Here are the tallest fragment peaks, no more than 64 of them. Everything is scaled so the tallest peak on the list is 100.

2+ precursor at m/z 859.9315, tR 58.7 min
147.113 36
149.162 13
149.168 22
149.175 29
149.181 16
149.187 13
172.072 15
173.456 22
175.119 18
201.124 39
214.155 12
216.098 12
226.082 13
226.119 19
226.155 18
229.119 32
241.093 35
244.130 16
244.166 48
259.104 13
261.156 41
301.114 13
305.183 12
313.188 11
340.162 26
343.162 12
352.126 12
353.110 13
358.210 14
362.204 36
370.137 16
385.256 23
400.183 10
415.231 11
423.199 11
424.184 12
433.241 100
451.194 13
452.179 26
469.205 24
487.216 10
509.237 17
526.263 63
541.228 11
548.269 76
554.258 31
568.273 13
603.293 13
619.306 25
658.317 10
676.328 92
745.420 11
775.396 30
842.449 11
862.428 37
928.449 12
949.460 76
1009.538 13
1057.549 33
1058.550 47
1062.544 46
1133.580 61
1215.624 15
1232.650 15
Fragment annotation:
  147.113 y1
  172.072 internal-NG
  201.124 a2
  216.098 internal-TN
  229.119 b2
  241.093 internal-NGS-H2O
  244.130 y2-NH3
  259.104 internal-NGS
  261.156 y2
  301.114 internal-ENG
  343.162 b3
  362.204 y3
  400.183 b4
  415.231 y4-H2O
  423.199 y9-NH3^2
  433.241 y4
  469.205 b5-H2O
  487.216 b5
  548.269 y5
  568.273 b6-H2O
  619.306 y6
  658.317 y7-H2O
  676.328 y7
  775.396 y8
  862.428 y9
  949.460 y10
  1062.544 y11
  1133.580 y12
  1215.624 y13-NH3
  1232.650 y13
What it could be:
  VENGSVALSSVGAN(+0.98)ATNK (99%)
Molecular formula: C70H119N21O29
Calculated mass: 1717.8483 Da
Matched intensity: 59%
From protein: Outer membrane autotransporter barrel domain protein (HMPREF0397_1639, D5REK4)
Residues: 807-824
Protein's organism: Fusobacterium nucleatum
Observed mass: 1717.848 Da
Residues the ladder does not order: V1-E2

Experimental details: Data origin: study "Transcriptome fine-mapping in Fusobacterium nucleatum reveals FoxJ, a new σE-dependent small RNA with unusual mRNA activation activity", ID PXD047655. The origin of the sample is Fusobacterium nucleatum subsp. nucleatum ATCC 23726. The sample: strain: ATCC 23726; material: cells; genome: NZ_CP028109.1. Protein digestion was performed with trypsin. The spectra come from Orbitrap Fusion, and fragmentation was by HCD.